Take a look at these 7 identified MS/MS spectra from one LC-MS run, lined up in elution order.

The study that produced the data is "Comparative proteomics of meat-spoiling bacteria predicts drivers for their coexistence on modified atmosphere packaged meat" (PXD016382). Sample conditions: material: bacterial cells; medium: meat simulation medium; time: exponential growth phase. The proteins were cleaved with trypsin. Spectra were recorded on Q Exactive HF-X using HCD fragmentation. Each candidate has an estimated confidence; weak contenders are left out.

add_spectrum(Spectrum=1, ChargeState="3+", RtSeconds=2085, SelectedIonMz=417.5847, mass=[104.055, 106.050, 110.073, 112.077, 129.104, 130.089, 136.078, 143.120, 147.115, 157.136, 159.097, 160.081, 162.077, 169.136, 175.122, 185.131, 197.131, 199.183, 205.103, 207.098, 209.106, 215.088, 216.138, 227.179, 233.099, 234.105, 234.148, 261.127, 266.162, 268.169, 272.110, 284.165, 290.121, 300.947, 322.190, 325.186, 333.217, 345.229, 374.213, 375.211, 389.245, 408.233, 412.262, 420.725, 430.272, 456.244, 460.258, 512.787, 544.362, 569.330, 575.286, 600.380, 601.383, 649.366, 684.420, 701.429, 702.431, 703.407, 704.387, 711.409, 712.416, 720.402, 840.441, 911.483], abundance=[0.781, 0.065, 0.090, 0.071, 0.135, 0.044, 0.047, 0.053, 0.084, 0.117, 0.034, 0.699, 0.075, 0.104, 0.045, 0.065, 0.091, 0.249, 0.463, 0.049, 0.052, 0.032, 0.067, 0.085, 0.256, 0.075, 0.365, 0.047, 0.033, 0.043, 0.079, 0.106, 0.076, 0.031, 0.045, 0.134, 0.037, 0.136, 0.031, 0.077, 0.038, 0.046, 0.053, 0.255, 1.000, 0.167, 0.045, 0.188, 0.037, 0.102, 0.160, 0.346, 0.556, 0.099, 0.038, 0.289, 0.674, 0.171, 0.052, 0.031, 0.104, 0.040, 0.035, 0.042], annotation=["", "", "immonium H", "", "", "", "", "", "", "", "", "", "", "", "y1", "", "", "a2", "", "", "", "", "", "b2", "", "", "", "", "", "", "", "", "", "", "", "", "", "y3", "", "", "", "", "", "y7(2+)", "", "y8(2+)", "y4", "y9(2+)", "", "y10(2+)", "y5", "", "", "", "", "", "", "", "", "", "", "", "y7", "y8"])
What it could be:
* LLIAHKDDIGR [almost certain, 99%]
PTMs: none | Formula: C55H95N17O16 | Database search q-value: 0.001 | Taxon: Carnobacterium maltaromaticum | Cleavage: one end was not made by the enzyme

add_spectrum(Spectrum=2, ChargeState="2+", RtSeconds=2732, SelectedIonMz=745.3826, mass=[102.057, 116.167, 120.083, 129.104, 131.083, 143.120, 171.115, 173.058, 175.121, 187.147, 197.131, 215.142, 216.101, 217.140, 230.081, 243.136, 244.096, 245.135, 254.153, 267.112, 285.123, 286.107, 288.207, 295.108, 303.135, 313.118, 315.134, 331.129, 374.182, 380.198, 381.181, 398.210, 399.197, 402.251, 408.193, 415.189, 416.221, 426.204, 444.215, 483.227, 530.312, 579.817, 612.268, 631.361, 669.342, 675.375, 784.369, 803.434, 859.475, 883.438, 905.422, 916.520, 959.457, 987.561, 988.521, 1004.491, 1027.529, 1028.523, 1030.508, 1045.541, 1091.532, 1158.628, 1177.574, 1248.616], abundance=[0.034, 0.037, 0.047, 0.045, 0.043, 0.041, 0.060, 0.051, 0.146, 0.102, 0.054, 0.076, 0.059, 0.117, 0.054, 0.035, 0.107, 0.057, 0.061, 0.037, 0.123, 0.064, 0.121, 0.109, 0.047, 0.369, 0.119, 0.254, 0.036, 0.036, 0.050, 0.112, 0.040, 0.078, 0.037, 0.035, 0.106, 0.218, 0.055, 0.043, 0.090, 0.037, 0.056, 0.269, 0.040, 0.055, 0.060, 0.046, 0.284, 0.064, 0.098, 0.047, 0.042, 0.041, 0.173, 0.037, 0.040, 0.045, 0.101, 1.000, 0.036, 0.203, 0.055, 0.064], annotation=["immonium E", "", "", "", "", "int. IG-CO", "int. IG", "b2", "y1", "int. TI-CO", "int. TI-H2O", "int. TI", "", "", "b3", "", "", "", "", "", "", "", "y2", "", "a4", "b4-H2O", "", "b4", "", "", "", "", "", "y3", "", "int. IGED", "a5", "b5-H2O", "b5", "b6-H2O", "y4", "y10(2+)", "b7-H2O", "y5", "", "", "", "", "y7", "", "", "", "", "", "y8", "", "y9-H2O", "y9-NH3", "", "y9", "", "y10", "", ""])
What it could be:
* GDGTIGEDITQNIR as its M+1 isotope [almost certain, 99%]
PTMs: none | Formula: C60H101N19O25 | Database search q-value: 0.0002 | Taxon: Carnobacterium maltaromaticum

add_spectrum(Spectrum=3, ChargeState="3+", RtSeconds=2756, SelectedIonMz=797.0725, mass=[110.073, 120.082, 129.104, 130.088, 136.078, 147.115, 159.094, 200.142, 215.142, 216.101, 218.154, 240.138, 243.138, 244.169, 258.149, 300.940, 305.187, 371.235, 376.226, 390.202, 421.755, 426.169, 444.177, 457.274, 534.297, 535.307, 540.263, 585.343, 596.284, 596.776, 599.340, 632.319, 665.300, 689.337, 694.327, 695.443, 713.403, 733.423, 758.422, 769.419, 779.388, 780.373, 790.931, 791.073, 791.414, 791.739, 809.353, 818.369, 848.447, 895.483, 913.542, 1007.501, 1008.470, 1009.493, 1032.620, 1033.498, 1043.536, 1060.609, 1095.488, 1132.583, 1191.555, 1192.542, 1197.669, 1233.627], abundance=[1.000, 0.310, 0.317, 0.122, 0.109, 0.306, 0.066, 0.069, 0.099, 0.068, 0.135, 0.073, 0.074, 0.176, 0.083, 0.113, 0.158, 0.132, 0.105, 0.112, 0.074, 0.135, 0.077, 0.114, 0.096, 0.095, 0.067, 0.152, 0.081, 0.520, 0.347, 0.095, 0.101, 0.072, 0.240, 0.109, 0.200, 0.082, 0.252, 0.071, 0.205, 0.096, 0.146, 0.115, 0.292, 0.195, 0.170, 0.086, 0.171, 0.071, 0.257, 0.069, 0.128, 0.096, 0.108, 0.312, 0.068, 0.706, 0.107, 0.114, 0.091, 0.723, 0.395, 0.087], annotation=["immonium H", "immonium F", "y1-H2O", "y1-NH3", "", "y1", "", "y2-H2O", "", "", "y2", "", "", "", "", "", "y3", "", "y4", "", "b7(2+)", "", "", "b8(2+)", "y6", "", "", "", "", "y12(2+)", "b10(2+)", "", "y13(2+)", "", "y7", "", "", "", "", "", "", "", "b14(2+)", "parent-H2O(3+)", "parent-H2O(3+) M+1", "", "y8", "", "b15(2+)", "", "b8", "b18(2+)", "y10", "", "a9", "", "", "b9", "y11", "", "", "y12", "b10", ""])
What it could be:
* TRNPIIFAFHPSAQN(deam)C(cam)SAASAK [almost certain, 99%]
PTMs: deamidation on N15 and carbamidomethylation on C16 | Formula: C104H161N31O32S | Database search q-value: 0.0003 | Taxon: Carnobacterium maltaromaticum

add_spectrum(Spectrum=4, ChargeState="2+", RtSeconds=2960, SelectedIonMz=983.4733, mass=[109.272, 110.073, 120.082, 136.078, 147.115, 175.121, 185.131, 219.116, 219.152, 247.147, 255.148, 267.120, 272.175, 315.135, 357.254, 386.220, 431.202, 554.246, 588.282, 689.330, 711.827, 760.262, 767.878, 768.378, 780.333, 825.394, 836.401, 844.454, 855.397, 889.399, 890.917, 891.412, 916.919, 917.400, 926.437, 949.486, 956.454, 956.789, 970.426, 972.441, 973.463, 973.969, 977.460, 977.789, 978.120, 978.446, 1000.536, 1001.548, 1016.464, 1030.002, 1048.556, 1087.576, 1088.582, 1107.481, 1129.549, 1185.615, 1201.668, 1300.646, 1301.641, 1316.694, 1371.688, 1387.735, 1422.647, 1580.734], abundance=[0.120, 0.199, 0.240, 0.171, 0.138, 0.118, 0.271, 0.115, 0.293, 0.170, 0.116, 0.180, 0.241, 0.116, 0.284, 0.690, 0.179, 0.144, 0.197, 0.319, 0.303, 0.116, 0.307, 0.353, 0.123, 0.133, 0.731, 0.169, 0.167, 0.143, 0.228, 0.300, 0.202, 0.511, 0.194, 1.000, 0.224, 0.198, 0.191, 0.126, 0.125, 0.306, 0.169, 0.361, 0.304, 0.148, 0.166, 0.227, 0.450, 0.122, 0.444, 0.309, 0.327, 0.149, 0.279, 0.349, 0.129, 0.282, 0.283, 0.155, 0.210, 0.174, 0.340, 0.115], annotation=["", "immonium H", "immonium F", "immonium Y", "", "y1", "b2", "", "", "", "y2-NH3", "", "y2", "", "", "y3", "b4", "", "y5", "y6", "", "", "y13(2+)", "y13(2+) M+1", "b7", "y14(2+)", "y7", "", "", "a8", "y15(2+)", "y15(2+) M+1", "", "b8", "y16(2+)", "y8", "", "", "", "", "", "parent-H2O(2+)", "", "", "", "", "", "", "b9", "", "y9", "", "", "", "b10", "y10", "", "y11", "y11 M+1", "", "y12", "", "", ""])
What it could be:
* IAMDYADHVIFTSDNPR as its M+1 isotope [almost certain, 99%]
PTMs: none | Formula: C86H129N23O28S | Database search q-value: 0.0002 | Taxon: Carnobacterium maltaromaticum

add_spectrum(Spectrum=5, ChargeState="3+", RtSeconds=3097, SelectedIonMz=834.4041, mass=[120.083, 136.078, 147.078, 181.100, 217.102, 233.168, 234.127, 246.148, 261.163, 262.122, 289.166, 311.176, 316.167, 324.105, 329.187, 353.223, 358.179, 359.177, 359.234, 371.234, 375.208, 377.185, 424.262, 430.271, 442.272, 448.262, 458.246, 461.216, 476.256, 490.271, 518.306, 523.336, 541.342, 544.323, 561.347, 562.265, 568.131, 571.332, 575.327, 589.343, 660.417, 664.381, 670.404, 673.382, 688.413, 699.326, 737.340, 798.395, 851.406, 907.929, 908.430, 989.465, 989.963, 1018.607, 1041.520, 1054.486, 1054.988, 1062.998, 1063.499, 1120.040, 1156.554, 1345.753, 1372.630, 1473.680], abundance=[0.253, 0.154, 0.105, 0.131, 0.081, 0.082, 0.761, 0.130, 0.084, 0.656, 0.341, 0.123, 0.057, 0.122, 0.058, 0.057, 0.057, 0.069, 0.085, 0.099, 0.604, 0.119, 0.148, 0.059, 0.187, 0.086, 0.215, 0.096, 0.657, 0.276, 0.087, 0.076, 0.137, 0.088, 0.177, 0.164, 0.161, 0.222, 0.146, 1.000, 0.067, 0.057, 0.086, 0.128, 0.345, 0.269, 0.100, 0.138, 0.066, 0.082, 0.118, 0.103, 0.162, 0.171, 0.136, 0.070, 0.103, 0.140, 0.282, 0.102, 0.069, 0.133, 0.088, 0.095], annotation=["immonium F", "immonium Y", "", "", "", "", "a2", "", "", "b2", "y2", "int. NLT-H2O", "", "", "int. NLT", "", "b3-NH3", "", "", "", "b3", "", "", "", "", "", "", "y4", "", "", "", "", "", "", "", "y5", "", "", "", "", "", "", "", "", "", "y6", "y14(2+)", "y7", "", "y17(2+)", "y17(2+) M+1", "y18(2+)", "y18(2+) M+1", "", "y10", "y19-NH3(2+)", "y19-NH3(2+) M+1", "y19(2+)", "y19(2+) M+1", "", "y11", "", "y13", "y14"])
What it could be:
* NFIFYNNLTSEDGSVVHTGDNR as its M+2 isotope [almost certain, 98%]
PTMs: none | Formula: C108H159N31O38 | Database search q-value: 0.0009 | Taxon: Carnobacterium maltaromaticum

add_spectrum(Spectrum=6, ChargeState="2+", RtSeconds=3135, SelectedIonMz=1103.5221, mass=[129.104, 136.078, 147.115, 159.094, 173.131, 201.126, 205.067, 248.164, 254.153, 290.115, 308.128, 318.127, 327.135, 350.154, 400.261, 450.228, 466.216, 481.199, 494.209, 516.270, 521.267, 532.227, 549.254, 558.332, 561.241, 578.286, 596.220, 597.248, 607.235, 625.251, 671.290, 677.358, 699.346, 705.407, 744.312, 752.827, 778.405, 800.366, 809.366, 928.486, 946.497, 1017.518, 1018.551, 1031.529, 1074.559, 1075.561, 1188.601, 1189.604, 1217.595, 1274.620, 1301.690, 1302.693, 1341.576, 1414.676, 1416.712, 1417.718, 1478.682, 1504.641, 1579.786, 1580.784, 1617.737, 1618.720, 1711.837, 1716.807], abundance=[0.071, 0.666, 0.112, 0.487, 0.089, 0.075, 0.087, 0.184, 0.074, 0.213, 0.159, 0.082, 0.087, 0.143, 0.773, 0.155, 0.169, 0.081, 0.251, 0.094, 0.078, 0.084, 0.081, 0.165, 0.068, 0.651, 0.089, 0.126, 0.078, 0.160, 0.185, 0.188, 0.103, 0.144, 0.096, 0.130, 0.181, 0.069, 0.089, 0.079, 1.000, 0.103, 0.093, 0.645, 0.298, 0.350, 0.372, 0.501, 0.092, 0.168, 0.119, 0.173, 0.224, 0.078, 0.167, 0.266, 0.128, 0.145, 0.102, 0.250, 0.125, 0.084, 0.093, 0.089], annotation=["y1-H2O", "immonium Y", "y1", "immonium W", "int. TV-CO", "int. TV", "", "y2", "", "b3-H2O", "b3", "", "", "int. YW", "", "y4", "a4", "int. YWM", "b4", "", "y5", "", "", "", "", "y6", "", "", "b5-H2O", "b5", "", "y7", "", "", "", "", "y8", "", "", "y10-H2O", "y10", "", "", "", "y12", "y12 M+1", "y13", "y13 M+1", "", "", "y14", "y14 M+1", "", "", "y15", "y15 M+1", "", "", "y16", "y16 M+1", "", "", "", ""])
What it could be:
* GSYWMYDINGAPATVGASDTK as its M+2 isotope [almost certain, 99%]
PTMs: none | Formula: C97H142N24O33S | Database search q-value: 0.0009 | Taxon: Carnobacterium maltaromaticum

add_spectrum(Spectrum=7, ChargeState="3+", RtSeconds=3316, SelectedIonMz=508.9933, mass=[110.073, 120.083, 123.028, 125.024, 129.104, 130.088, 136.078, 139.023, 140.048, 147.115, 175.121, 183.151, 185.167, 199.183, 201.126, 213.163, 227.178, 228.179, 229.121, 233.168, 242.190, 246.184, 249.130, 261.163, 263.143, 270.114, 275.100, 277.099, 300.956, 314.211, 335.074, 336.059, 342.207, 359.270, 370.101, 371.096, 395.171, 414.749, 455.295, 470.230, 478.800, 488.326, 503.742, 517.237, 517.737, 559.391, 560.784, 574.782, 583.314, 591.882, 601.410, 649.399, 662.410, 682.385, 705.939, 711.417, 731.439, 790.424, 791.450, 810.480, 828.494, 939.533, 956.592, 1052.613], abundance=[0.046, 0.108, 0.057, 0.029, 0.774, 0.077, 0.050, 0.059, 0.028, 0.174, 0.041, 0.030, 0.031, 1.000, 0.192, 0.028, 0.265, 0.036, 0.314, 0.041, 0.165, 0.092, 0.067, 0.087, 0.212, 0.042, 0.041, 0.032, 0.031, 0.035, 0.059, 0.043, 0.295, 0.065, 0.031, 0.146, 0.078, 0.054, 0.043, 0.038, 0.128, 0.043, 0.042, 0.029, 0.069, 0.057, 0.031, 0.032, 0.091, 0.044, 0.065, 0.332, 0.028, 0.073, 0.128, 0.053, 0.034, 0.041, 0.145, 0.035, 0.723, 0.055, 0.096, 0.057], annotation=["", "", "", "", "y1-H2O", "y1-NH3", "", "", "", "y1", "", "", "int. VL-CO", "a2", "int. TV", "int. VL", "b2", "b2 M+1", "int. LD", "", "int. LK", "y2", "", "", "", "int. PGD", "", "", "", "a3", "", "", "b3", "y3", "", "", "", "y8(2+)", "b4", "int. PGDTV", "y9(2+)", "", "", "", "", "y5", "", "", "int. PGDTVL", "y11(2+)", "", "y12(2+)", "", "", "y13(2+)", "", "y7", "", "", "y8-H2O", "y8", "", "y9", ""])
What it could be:
* LLDLLKPGDTVLVK as its M+1 isotope [almost certain, 99%]
PTMs: none | Formula: C71H126N16O20 | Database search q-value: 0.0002 | Taxon: Carnobacterium maltaromaticum